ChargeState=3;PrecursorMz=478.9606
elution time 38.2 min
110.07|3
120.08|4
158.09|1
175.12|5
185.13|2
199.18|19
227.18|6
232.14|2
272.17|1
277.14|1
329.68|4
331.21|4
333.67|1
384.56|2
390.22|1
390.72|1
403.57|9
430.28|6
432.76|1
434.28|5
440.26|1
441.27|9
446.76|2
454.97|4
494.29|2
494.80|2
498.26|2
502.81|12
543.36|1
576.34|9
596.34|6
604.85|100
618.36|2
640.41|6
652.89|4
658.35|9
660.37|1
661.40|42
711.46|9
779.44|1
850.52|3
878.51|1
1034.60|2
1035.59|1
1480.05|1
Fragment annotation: 175.12: y1 +R, 232.14: y2 +G, 331.21: y3 +V, 430.28: y4 +V, 543.36: y5 +L, 640.41: y6 +P, 711.46: y7 +A, 434.28: y8++ +R, 502.81: y9++ +H, 576.34: y10++ +F, 384.56: y10+++, 604.85: y11++ +G, 403.57: y11+++, 661.40: y12++ +L, 441.27: y12+++, 227.18: b2 +IL, 446.76: b8++, 158.09: y1-NH3, 596.34: y11-NH3++, 652.89: y12-NH3++, 494.29: b9-H2O++, 199.18: a2, 498.26: int GFHR, 110.07: imm. H, 120.08: imm. F
Peptide candidates:
1) ILGFHRAPLVVGR	confident
Formula: C67H111N21O14
Calculated mass: 1433.8619 Da
Explained intensity: 87%
Neutral mass: 1433.860 Da
Stretches of unproven order: none

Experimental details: Species: Homo sapiens. The proteins were cleaved with trypsin. Fragmented by HCD.